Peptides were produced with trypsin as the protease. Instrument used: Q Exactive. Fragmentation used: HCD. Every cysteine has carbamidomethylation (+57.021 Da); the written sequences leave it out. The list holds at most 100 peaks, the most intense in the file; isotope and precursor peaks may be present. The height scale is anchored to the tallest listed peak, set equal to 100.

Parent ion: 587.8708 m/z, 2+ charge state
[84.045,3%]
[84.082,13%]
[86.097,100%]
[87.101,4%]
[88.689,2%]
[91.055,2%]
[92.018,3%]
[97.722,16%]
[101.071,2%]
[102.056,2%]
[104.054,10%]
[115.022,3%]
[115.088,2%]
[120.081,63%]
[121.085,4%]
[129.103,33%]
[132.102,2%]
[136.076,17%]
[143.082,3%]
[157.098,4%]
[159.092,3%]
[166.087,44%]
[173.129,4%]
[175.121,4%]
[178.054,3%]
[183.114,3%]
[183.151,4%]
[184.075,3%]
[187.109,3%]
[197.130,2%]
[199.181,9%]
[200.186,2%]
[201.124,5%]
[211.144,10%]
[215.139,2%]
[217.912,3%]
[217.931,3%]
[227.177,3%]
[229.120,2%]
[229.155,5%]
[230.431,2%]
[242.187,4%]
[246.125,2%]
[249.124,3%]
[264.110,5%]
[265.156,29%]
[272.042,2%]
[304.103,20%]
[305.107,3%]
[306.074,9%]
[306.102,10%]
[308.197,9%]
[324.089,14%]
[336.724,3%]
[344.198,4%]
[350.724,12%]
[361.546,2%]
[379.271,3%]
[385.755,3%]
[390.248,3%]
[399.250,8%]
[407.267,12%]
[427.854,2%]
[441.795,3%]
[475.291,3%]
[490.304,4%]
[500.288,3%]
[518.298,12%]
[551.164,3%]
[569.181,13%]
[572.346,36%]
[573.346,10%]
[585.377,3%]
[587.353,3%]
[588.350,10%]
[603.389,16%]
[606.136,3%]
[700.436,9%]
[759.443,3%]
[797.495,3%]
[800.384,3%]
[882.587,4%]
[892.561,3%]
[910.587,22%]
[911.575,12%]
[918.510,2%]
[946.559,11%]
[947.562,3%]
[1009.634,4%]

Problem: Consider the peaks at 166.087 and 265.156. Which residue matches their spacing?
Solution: The observed gap, 99.069, agrees with the residue mass of valine (V), 99.068.

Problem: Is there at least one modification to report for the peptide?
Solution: No, there is none to report.

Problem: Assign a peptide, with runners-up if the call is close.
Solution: {"IKFTLPPIVF": 0.99}

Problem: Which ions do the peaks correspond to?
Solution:
84.082	imm. K-17
86.097	imm. L/I
87.101	imm. L/I iso1
120.081	imm. F
121.085	imm. F iso1
166.087	y1
183.151	int. LP-28
197.130	int. TL-18
211.144	int. LP
215.139	int. TL
242.187	b2
249.124	int. FT
265.156	y2
308.197	int. LPP
350.724	b6(2+)
390.248	b7-18(2+)
399.250	b7(2+)
407.267	int. PPIV
475.291	y4
490.304	b4
572.346	y5
573.346	y5 iso1
585.377	b5-18
603.389	b5
700.436	b6
797.495	b7
882.587	a8
892.561	b8-18
910.587	b8

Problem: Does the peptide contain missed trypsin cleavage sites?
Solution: Missed cleavage count: 1; located after K2.

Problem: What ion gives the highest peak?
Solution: The ion imm. L/I gives the peak at m/z 86.097; it corresponds to the immonium ion of leucine or isoleucine.